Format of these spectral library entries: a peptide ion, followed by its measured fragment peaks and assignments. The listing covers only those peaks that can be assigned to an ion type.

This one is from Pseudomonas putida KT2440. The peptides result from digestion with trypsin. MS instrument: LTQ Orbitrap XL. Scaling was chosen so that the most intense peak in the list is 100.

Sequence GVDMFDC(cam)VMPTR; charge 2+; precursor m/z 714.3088
120.080  25.0 immonium F
129.102  79.2 a2
157.097  38.2 b2
175.119  20.1 y1
219.079  8.3 internal-DM-CO
247.074  4.0 internal-DM
272.123  100.0 b3
373.220  91.3 y3
504.259  46.3 y4
603.324  13.9 y5
763.359  47.0 y6
878.387  78.3 y7
1025.456  79.4 y8
1156.496  13.1 y9
1271.514  25.7 y10
Chance of being right: 0.99